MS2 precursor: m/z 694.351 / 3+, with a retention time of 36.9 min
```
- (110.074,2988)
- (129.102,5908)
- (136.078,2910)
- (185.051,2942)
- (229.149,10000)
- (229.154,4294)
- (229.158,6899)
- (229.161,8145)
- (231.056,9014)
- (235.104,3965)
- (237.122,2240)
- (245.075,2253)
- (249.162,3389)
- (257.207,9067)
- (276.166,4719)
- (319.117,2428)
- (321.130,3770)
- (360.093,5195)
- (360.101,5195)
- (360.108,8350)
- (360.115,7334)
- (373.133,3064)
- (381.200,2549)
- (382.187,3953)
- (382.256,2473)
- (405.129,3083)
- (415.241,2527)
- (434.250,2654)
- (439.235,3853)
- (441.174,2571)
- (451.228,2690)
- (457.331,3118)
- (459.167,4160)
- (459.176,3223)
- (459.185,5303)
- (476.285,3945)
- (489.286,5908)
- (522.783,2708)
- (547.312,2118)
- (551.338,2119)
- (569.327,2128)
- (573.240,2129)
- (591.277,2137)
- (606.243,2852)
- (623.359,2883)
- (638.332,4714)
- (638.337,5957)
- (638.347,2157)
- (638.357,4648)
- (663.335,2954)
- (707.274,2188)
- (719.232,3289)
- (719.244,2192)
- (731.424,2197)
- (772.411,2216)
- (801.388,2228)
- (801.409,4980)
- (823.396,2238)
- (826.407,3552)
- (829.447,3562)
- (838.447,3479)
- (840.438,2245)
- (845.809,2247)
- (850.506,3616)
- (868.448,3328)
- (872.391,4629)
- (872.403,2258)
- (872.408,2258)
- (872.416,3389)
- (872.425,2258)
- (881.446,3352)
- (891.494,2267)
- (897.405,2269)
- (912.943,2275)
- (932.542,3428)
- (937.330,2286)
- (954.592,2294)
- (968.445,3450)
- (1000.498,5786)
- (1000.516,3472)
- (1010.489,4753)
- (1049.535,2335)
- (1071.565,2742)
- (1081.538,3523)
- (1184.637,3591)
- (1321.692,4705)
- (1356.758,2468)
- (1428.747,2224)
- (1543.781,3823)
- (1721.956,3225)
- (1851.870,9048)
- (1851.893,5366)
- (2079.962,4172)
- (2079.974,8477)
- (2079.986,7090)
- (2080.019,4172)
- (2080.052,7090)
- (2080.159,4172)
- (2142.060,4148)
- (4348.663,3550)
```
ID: DDEVFKYLAKAYASNHPI
Certainty: 99%
Modifications: none
Matched intensity: 17%
Cleavages seen: 11 of 17
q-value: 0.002
Source protein: Carboxypeptidase D (CPD, O75976)
Observed mass: 2080.031 Da
Order not shown by the fragments: K6-Y7, A13-H16, P17-I18
Peak annotations: y2 = 229.154, y6 = 638.332, y7 = 801.388, y8 = 872.425, y9 = 1000.516, y10 = 1071.565, y11 = 1184.637, y15 = 1721.956, b2 = 231.056, b3 = 360.101, b4 = 459.176, b5 = 606.243, b7 = 897.405, b8 = 1010.489, b9 = 1081.538, b4-18 = 441.174, immonium H = 110.074, immonium Y = 136.078

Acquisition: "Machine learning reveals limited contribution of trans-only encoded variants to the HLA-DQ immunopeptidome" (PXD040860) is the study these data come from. Species sampled: Homo sapiens. Conditions of this sample: run type: fraction series; strain: IHW09043; material: HLA-homozygous B lymphoblastoid cells; medium: RPMI with 15% fetal bovine serum and sodium pyruvate; extract: HLA-DQ-bound peptides (SPVL3 antibody affinity eluate); fraction: RP-HPLC fraction 25. Peptides analyzed as is, no protease digest. The instrument in this experiment was TripleTOF 5600.